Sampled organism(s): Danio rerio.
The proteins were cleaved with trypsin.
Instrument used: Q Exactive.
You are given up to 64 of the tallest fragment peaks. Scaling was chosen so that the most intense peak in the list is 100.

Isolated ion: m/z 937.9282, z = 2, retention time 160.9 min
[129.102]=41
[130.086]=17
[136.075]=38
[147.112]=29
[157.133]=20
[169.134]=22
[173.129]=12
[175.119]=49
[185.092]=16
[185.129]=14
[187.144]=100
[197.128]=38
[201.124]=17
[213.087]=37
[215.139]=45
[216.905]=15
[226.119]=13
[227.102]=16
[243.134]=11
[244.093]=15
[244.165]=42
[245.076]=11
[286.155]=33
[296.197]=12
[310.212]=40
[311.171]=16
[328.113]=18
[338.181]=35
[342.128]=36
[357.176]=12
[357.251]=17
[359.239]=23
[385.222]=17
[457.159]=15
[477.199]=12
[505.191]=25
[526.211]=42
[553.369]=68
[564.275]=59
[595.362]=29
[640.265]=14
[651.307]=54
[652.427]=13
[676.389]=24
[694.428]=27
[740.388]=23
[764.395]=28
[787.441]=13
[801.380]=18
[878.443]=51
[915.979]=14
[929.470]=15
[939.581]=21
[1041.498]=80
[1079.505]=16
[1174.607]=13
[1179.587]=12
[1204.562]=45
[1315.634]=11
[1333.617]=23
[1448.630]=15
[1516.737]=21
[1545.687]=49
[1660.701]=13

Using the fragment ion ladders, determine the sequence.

The neutral mass is 1873.842 Da for the 2+ precursor at m/z 937.9282.

y series (read from the C-terminus; start 19.018, water plus a proton):
y1 175.119: +156.101 = R
y2 338.181: +163.062 = Y
y4 564.275: +226.094 = a gap, perhaps E + P
y5 651.307: +87.032 = S
y6 764.395: +113.088 = L/I
y7 878.443: +114.048 = N
y8 1041.498: +163.055 = Y
y9 1204.562: +163.064 = Y
y10 1333.617: +129.055 = E
y11 1448.630: +115.013 = D
y12 1545.687: +97.057 = P
y13 1660.701: +115.014 = D
Going from the last y ion to the whole peptide (MH+): 214.15 = a gap, perhaps L/I + T

Putting the steps together: (214.15 Da)DPDEYYNLS(226.094 Da)YR. This is not a full sequence. L is written for L/I.

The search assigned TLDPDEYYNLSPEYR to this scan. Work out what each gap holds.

TL accounts for the 214.15 gap (calc. 214.132).
PE accounts for the 226.094 gap (calc. 226.095).
Peptide mass: 1873.837 Da (calculated).

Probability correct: 0.99
Fragment ions: 136.08 imm. Y, 173.13 int(LS-CO), 175.12 y1, 185.09 int(SP), 187.14 a2, 197.13 b2-H2O, 201.12 int(LS), 213.09 int(DP), 215.14 b2, 227.10 int(PE), 245.08 int(DE), 328.11 int(DPD), 338.18 y2, 342.13 int(PDE), 457.16 int(DPDE), 477.20 int(SPEY), 505.19 int(PDEY), 564.28 y4, 651.31 y5, 764.40 y6, 878.44 y7, 1041.50 y8, 1204.56 y9, 1333.62 y10, 1448.63 y11, 1545.69 y12, 1660.70 y13